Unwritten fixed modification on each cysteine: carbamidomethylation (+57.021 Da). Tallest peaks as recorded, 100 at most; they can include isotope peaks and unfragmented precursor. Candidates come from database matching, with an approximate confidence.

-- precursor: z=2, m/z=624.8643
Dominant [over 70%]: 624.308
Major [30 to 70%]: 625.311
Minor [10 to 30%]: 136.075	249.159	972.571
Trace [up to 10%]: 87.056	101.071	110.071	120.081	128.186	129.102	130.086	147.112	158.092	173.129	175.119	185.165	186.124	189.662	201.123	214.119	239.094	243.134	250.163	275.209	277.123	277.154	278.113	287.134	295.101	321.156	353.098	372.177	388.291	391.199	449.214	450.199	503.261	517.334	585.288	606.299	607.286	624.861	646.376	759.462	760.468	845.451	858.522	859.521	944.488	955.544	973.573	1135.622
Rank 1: LYNVLEELKK
Match confidence: 0.99
Runners-up: none
Modifications: none
Molecular formula: C58H97N13O17
Intensity explained: 36%
Cleavages seen: 9 of 9
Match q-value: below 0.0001
Protein match: UDP-N-acetylglucosamine--N-acetylmuramyl-(pentapeptide) pyrophosphoryl-undecaprenol N-acetylglucosamine transferase (murG, A0ABM5LW61)
Residues: 355-364
Species: Bacillus atrophaeus
Order not fixed by the main ion series: none
Peak labels:
m/z 87.056: N immonium
m/z 129.102: y1-H2O
m/z 130.086: y1-NH3
m/z 136.075: Y immonium
m/z 147.112: y1
m/z 186.124: internal NV-CO
m/z 214.119: internal NV
m/z 243.134: internal LE
m/z 249.159: a2
m/z 250.163: a2 isotope
m/z 275.209: y2
m/z 277.154: b2
m/z 278.113: internal YN
m/z 372.177: internal LEE
m/z 388.291: y3
m/z 391.199: b3
m/z 517.334: y4
m/z 624.861: precursor++
m/z 646.376: y5
m/z 759.462: y6
m/z 760.468: y6 isotope
m/z 858.522: y7
m/z 859.521: y7 isotope
m/z 955.544: y8-NH3
m/z 972.571: y8
m/z 973.573: y8 isotope
m/z 1135.622: y9

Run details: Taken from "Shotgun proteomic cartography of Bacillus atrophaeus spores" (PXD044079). Taxonomy: Bacillus atrophaeus ATCC 9372. Sample details: strain: ATCC 9372; material: spores; extract: SDS-PAGE single band, trypsin digest. Proteolysis was carried out with trypsin. Analysis was carried out on Q Exactive HF.